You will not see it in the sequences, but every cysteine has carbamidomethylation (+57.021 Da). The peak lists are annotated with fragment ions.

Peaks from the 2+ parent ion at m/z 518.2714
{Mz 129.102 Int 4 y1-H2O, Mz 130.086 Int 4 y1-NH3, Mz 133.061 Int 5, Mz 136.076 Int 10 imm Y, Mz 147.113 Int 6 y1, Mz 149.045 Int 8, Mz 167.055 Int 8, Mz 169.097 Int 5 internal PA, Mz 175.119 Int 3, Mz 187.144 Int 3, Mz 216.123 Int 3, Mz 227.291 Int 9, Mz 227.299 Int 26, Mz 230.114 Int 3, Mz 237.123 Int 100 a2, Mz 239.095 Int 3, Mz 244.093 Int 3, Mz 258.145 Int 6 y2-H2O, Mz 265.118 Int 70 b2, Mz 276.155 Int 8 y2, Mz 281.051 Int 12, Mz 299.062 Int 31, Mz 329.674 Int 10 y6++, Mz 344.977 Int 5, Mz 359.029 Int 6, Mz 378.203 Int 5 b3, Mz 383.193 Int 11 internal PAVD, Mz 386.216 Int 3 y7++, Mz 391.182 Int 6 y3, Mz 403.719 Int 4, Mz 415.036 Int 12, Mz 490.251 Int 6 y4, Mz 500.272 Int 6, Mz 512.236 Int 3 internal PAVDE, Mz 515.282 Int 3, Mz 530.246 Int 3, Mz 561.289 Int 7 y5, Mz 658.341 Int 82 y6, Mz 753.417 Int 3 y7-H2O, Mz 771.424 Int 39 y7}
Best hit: TYLPAVDEK - secure
Formula: C47H74N10O16; Intensity explained: 71%; Cleavages seen: 7 of 8; Measured neutral mass: 1034.528 Da; Residues the ladder does not order: T1-Y2

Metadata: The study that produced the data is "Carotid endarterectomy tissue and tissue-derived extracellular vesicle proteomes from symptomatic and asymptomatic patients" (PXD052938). The biological material was derived from Homo sapiens. The enzyme used for digestion was trypsin. MS instrument: Orbitrap Exploris 480 | fragmentation: HCD.